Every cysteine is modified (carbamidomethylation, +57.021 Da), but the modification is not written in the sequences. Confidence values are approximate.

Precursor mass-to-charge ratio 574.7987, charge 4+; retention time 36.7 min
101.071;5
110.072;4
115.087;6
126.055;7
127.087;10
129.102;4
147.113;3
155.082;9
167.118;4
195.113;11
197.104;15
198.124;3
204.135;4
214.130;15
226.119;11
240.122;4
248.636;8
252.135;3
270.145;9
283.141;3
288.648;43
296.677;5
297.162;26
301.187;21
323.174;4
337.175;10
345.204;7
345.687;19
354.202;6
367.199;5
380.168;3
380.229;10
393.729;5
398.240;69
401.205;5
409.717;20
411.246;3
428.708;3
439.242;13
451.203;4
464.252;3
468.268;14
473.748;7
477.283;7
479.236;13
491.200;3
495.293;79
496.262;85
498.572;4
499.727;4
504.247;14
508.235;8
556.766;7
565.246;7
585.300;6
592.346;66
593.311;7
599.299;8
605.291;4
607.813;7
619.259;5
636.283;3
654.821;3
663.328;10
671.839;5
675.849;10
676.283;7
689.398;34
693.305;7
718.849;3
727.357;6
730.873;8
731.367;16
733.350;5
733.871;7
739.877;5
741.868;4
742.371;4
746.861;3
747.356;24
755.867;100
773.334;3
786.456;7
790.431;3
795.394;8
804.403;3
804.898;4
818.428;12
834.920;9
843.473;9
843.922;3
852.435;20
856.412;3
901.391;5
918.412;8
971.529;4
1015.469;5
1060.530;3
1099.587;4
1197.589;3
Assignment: GRPQGPPQQGGHQQGPPPPPPGK, probability 99%
Mods: none; Chemical formula: C100H154N34O29; Monoisotopic mass: 2295.1621 Da; Precursor error: +1.6 ppm; Share of listed intensity explained: 83%; Source protein: Salivary acidic proline-rich phosphoprotein 1/2 (PRH1, P02810); Location: 123-145; Taxon: Homo sapiens
Peak labels: 147.11 [y1]; 204.14 [y2]; 301.19 [y3]; 398.24 [y4]; 495.29 [y5]; 592.35 [y6]; 296.68 [y6²⁺]; 689.40 [y7]; 345.20 [y7²⁺]; 786.46 [y8]; 393.73 [y8²⁺]; 843.47 [y9]; 971.53 [y10]; 1099.59 [y11]; 675.85 [y14²⁺]; 739.88 [y15²⁺]; 852.44 [y17²⁺]; 214.13 [b2]; 439.24 [b4]; 496.26 [b5]; 248.64 [b5²⁺]; 593.31 [b6]; 297.16 [b6²⁺]; 345.69 [b7²⁺]; 818.43 [b8]; 409.72 [b8²⁺]; 473.75 [b9²⁺]; 1060.53 [b11]; 1197.59 [b12]; 599.30 [b12²⁺]; 663.33 [b13²⁺]; 727.36 [b14²⁺]; 755.87 [b15²⁺]; 504.25 [b15³⁺]; 129.10 [y1-H2O]; 380.23 [y4-H2O]; 731.37 [y15-NH3²⁺]; 197.10 [b2-NH3]; 479.24 [b5-NH3]; 240.12 [b5-NH3²⁺]; 288.65 [b6-NH3²⁺]; 337.18 [b7-NH3²⁺]; 401.21 [b8-NH3²⁺]; 718.85 [b14-NH3²⁺]; 746.86 [b15-H2O²⁺]; 747.36 [b15-NH3²⁺]; 795.39 [b16-H2O²⁺]; 843.92 [b17-H2O²⁺]; 411.25 [a4]; 468.27 [a5]; 790.43 [a8]; 127.09 [internal-GP-CO]; 155.08 [internal-GP]; 167.12 [internal-PP-CO]; 195.11 [internal-PP]; 198.12 [internal-PQ-CO]; 226.12 [internal-PQ]; 252.14 [internal-GPP]; 283.14 [internal-PQG]; 323.17 [internal-PPQ]; 380.17 [internal-QGGH]; 451.20 [internal-GHQQ]; 101.07 [Imm-Q]; 110.07 [Imm-H]

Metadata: The analysed material came from Homo sapiens. Experimental condition: material: stimulated saliva; extract: LysC and trypsin digest; method: nano-LC C18 reversed phase, Q Exactive HF, top12 DDA HCD. Proteins were subjected to digestion with trypsin. The technique used to fragment the peptides was HCD.